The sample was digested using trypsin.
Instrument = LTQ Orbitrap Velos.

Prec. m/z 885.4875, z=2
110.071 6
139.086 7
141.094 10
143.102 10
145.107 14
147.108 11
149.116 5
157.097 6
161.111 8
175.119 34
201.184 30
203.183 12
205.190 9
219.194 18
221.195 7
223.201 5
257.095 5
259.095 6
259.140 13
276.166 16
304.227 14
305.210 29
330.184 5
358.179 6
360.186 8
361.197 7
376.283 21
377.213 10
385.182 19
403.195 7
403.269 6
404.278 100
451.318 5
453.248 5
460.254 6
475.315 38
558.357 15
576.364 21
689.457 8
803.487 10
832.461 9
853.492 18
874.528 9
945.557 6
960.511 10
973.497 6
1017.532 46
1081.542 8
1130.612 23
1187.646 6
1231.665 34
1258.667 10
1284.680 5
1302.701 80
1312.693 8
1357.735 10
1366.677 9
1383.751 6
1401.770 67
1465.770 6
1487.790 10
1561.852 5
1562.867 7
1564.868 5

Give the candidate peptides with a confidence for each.
[iTRAQ8plex]-VATLGGAATSIM[Oxidation]TTR
Confidence: near certain, 99%

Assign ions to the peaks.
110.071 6 none
139.086 7 none
141.094 10 none
143.102 10 none
145.107 14 none
147.108 11 none
149.116 5 none
157.097 6 none
161.111 8 none
175.119 34 y1
201.184 30 none
203.183 12 none
205.190 9 none
219.194 18 none
221.195 7 none
223.201 5 none
257.095 5 none
259.095 6 none
259.140 13 y2-NH3
276.166 16 y2
304.227 14 none
305.210 29 tag ion
330.184 5 none
358.179 6 none
360.186 8 y3-NH3
361.197 7 none
376.283 21 a1
377.213 10 y3
385.182 19 none
403.195 7 none
403.269 6 none
404.278 100 b1
451.318 5 none
453.248 5 none
460.254 6 none
475.315 38 b2
558.357 15 b3-H2O
576.364 21 b3
689.457 8 b4
803.487 10 b6
832.461 9 none
853.492 18 p-CH4SO(2+)
874.528 9 b7
945.557 6 b8
960.511 10 y10-CH4SO
973.497 6 none
1017.532 46 y11-CH4SO
1081.542 8 y11
1130.612 23 y12-CH4SO
1187.646 6 none
1231.665 34 y13-CH4SO
1258.667 10 none
1284.680 5 none
1302.701 80 y14-CH4SO
1312.693 8 none
1357.735 10 none
1366.677 9 y14
1383.751 6 none
1401.770 67 none
1465.770 6 none
1487.790 10 none
1561.852 5 none
1562.867 7 none
1564.868 5 none

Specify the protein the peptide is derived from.
Plastid lipid-associated protein/fibrillin conserved domain-containing protein (PTTT1_LOCUS7408, A0A8J9RZW3), residues 191 to 205.

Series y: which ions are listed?
y1, y2, y3, y11 and y14.

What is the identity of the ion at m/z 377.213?
m/z 377.213 is labelled y3, which refers to the last 3 residues (TTR), charge 1+.